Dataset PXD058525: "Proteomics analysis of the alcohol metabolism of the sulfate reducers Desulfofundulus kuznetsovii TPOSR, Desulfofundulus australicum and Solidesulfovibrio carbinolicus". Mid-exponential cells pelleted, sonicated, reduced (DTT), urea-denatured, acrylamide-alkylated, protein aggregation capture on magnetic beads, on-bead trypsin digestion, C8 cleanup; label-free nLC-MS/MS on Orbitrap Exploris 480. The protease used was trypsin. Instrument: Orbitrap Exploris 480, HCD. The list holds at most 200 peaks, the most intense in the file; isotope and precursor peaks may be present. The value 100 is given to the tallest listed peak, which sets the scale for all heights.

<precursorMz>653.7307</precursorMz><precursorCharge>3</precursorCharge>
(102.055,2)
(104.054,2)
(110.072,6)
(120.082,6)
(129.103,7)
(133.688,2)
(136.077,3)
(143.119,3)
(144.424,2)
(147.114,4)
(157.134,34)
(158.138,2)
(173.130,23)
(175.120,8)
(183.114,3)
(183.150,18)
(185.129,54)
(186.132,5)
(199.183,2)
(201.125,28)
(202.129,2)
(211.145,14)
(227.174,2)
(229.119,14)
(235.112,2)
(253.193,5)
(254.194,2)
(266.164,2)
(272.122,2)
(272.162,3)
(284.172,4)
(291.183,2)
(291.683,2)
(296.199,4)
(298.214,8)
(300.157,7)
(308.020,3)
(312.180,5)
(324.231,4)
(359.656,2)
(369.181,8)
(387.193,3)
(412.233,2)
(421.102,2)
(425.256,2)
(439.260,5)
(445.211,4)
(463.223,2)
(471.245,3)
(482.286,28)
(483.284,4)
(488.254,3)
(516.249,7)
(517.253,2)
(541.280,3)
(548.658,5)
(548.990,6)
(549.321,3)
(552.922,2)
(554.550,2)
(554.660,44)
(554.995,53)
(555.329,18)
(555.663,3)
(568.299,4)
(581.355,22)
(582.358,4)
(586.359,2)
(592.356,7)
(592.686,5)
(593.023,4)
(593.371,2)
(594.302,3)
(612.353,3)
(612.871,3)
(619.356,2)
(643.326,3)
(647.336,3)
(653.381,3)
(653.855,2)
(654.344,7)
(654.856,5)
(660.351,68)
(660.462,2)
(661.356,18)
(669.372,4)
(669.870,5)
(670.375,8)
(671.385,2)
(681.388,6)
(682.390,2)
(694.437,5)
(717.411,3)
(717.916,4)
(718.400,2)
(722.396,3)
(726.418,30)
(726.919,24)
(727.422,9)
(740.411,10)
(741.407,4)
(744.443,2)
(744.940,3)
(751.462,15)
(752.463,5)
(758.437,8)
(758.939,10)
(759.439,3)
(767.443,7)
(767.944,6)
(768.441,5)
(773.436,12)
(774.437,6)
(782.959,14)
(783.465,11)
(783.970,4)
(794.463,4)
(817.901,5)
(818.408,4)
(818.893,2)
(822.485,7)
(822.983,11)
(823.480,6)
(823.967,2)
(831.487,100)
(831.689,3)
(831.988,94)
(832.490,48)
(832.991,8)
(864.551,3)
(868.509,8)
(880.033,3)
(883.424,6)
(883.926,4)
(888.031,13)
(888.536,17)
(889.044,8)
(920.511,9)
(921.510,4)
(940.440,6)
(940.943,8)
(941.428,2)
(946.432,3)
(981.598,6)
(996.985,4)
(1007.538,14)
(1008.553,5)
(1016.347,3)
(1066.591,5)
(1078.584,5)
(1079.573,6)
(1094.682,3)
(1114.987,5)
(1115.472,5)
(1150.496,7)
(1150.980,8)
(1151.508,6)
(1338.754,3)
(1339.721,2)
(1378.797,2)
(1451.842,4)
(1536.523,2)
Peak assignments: [(147.114, "y1"), (284.172, "y2"), (412.233, "y3"), (541.280, "y4"), (669.372, "y5"), (740.411, "y6"), (868.509, "y7"), (981.598, "y8"), (1094.682, "y9"), (612.353, "y10(2+)"), (1338.754, "y11"), (669.870, "y11(2+)"), (1451.842, "y12"), (726.418, "y12(2+)"), (782.959, "y13(2+)"), (831.487, "y14(2+)"), (554.660, "y14(3+)"), (888.031, "y15(2+)"), (592.356, "y15(3+)"), (185.129, "b2"), (298.214, "b3"), (129.103, "y1-H2O"), (266.164, "y2-H2O"), (722.396, "y6-H2O"), (482.286, "y8-H2O(2+)"), (717.411, "y12-H2O(2+)"), (717.916, "y12-NH3(2+)"), (822.485, "y14-H2O(2+)"), (822.983, "y14-NH3(2+)"), (157.134, "a2"), (324.231, "int LLP"), (439.260, "int PILD"), (471.245, "int ILDE"), (568.299, "int PILDE"), (681.388, "int PILDEL"), (102.055, "Imm-E"), (110.072, "Imm-H"), (158.138, "a2 iso1"), (186.132, "b2 iso1"), (554.995, "y14(3+) iso1"), (555.329, "y14(3+) iso2"), (555.663, "y14(3+) iso3"), (592.686, "y15(3+) iso1"), (593.023, "y15(3+) iso2"), (670.375, "y11(2+) iso1"), (682.390, "int PILDEL iso1"), (726.919, "y12(2+) iso1"), (727.422, "y12(2+) iso2"), (783.465, "y13(2+) iso1"), (783.970, "y13(2+) iso2"), (823.480, "y14-NH3(2+) iso1"), (831.988, "y14(2+) iso1"), (832.490, "y14(2+) iso2"), (832.991, "y14(2+) iso3"), (888.536, "y15(2+) iso1"), (889.044, "y15(2+) iso2")]
Shortlist:
1. ALLPILDELLKAKEQHK (prob. 99%)
Mods: none; Chemical formula: C90H155N23O25; Precursor error: +7.0 ppm; Matched intensity: 56%; Bond coverage: 15 of 16; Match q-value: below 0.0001; Protein: Uridine kinase (C3Y92_01190, A0A4P6HHG7); Position in protein: 63-79; Neutral mass: 1958.170 Da; Stretches of unproven order: A1-L2